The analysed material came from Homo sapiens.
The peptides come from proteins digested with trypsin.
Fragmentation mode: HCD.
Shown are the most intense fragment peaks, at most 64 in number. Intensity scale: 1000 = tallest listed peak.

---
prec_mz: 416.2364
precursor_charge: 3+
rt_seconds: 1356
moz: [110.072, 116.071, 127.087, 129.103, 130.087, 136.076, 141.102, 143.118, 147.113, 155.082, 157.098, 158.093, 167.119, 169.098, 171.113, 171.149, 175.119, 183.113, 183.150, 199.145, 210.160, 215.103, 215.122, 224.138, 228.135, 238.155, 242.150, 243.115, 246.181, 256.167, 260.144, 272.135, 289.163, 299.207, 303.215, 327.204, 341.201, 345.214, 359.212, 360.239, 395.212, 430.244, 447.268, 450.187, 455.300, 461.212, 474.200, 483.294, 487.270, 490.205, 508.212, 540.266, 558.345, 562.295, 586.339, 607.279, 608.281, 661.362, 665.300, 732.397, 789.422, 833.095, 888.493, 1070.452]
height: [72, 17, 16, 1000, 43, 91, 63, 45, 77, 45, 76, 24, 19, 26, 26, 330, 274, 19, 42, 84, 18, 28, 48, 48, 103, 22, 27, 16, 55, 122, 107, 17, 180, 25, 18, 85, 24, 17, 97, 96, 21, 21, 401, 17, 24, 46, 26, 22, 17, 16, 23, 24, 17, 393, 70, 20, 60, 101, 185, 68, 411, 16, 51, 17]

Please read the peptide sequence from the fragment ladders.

Precursor m/z = 416.2364, charge = 3+, neutral mass = 1245.687 Da.

Starting from water plus a proton (19.018), the y series reads from the C-terminus:
y1 175.119: +156.101 = R
y2 303.215: +128.096 = K
y3 360.239: +57.024 = G
y4 447.268: +87.029 = S
y5 562.295: +115.027 = D
y6 661.362: +99.067 = V
y7 732.397: +71.035 = A
y8 789.422: +57.025 = G
y9 888.493: +99.071 = V
Gap between the last y ion and the whole peptide (MH+): 358.20 = a gap, not read here

b ladder, read from the N-terminal end, beginning with a proton (1.007):
b2 260.144: +259.137 = perhaps K + M (order unknown)
b3 359.212: +99.068 = V
b 586.339: +227.127 = perhaps A + R, or L/I + N, or Q + V (order unknown)

Result: [259.137]VVGAVDSGKR, incomplete where a mass is shown.

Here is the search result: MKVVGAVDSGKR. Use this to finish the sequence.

259.137: MK, 259.135 by calculation
Calculated mass 1245.686 Da; observed 1245.687 Da.

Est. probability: 98%
Annotation:
y8	789.422
y4	447.268
y5	562.295
y1	175.119
int VVG	256.167
b2	260.144
int VGA	228.135
y6	661.362
b3	359.212
y3	360.239
int VVGA	327.204
b6	586.339
y7	732.397
y9	888.493
y4(2+)	224.138
y1-NH3	158.093
b3-H2O	341.201
y4-NH3	430.244
y8(2+)	395.212
y2	303.215
a6	558.345
b2-NH3	243.115